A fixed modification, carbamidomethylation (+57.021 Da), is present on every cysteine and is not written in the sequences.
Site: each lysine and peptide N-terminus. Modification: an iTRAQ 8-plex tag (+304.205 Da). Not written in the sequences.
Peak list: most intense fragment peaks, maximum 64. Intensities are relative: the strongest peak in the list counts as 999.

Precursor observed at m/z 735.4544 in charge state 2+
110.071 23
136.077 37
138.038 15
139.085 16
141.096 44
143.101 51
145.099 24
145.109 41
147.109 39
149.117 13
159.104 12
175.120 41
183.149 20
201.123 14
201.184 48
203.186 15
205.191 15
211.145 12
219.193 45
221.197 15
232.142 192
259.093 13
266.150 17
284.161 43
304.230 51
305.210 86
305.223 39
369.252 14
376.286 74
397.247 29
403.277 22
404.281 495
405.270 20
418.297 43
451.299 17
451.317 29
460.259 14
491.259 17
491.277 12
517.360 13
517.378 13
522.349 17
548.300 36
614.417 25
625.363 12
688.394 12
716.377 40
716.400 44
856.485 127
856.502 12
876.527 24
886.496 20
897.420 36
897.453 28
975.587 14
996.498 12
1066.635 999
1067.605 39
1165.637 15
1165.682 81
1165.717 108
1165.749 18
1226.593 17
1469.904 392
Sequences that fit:
1. VPIPSVILN[Deamidated]GR, probability 90%
Modified residues: deamidation on N9
Chemical formula: C60[13C]7H116N17[15N]O18
Calculated mass: 1468.8920 Da
Mass error: +1.5 ppm
Explained intensity: 64%
Backbone bonds with an ion: 5 of 10
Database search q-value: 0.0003
Protein: Catalase (Ahy_A07g034852, A0A445CCX1)
Residues the ladder does not order: P2-I3, P4-I7, L8-N9
Labelled peaks: 175.120 (y1+), 232.142 (y2+), 460.259 (y4+), 856.485 (y8+), 1066.635 (y10+), 404.281 (b1+), 614.417 (b3+), 376.286 (a1+), 1469.904 (precursor+), 183.149 (internal-PI-CO), 211.145 (internal-PI), 266.150 (internal-PSV-H2O), 284.161 (internal-PSV), 397.247 (internal-IPSV), 625.363 (internal-PSVILN[Deamidated])

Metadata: The sample analysed here came from Arachis hypogaea. Conditions of this sample: run type: fraction series; material: shell; extract: high-pH reversed-phase peptide fraction; itraq channels: mixed treatment conditions. The protease here was trypsin. Recorded on TripleTOF 5600.